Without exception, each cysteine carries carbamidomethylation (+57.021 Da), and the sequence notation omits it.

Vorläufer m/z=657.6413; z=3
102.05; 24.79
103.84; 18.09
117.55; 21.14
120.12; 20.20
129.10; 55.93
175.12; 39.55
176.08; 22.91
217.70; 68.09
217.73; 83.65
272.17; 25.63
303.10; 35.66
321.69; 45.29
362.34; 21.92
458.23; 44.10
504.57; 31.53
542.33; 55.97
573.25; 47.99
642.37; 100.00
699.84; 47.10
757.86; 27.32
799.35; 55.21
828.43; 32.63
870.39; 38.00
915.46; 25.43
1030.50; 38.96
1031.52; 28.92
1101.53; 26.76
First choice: KAEEDPEAADSGEPQNKR, 0.99
Theoretical neutral mass: 1969.8977 Da
Precursor mass error: +2.2 ppm
Intensity explained: 52%
Taxon: Homo sapiens
Precursor neutral mass: 1969.902 Da
Order taken from the database: K1-E4, P6-E7, G12-E13, P14-K17
Identified fragments:
102.05; 24.79 = imm E
103.84; 18.09 = ?
117.55; 21.14 = ?
120.12; 20.20 = ?
129.10; 55.93 = ?
175.12; 39.55 = y1
176.08; 22.91 = ?
217.70; 68.09 = ?
217.73; 83.65 = ?
272.17; 25.63 = ?
303.10; 35.66 = ?
321.69; 45.29 = y5²⁺
362.34; 21.92 = ?
458.23; 44.10 = b4
504.57; 31.53 = ?
542.33; 55.97 = ?
573.25; 47.99 = b5
642.37; 100.00 = y5
699.84; 47.10 = y13²⁺
757.86; 27.32 = ?
799.35; 55.21 = b7
828.43; 32.63 = y7
870.39; 38.00 = b8
915.46; 25.43 = y8
1030.50; 38.96 = y9
1031.52; 28.92 = ?
1101.53; 26.76 = y10

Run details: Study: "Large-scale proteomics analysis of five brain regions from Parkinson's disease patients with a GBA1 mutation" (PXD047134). Sample from Homo sapiens. Experimental condition: material: brain tissue; clinical group: idiopathic Parkinson's disease. The peptides come from proteins digested with trypsin. The spectra come from Q Exactive HF, and fragmentation was by HCD.